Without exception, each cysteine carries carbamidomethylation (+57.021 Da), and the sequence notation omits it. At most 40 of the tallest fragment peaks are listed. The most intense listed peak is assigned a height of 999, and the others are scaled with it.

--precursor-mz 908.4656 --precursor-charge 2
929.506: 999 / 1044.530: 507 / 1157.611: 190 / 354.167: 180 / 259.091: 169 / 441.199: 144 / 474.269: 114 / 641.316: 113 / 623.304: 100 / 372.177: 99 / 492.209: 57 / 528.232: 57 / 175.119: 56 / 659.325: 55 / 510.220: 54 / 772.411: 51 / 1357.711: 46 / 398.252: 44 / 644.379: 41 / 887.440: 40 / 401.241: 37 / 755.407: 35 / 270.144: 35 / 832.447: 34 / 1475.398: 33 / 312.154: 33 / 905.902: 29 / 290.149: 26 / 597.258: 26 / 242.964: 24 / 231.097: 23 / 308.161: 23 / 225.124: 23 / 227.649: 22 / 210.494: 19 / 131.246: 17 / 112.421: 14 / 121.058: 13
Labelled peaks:
175.119 y1
231.097 a2
259.091 b2
290.149 y2
354.167 b3-H2O
372.177 b3
401.241 internal LSSL
441.199 b4-H2O
474.269 y4
528.232 b5-H2O
641.316 b6-H2O
644.379 y6
659.325 b6
772.411 b7
832.447 y8
887.440 b8
929.506 y9
1044.530 y10
1157.611 y11
1357.711 y13
Hits:
- EELSSLLDPSTGLALDR, 99%
Molecular formula: C77H130N20O30; Theoretical neutral mass: 1814.9262 Da; From protein: Protocadherin-12 (PCDH12, Q9NPG4); Location: 1033-1049

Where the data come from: The sample was taken from Homo sapiens. Fragmentation mode: HCD.